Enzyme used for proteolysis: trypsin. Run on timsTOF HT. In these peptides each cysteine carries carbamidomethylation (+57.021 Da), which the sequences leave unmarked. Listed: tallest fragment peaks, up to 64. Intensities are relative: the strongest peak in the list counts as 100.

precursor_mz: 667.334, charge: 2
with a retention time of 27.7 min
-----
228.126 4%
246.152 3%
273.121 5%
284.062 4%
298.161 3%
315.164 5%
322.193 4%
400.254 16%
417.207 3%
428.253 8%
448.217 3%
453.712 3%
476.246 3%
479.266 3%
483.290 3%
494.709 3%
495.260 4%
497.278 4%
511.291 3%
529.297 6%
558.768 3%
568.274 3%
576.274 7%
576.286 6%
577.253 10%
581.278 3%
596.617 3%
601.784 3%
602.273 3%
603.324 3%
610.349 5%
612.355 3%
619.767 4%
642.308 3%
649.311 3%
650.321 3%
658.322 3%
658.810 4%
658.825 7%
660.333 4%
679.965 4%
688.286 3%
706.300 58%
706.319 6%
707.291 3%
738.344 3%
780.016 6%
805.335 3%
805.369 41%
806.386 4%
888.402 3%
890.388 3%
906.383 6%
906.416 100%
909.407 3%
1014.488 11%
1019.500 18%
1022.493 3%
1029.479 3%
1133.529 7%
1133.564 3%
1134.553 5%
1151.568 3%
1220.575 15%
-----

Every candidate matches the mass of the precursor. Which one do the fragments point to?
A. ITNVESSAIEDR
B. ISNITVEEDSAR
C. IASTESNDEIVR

B - ISNITVEEDSAR.

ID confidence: 99%
Fragment annotation: y2 at 246.152, y4 at 448.217, y5 at 577.253, y6 at 706.300, y7 at 805.369, y8 at 906.416, y8 2+ at 453.712, y9 at 1019.500, y10 at 1133.529, y11 at 1220.575, b3 at 315.164, b4 at 428.253, b5 at 529.297, y6-H2O at 688.286, y8-H2O at 888.402, y10-NH3 2+ at 558.768, y11-H2O 2+ at 601.784, y11-NH3 2+ at 602.273, b5-H2O at 511.291, b6-H2O at 610.349, a4 at 400.254, prec-H2O 2+ at 658.322, prec-NH3 2+ at 658.825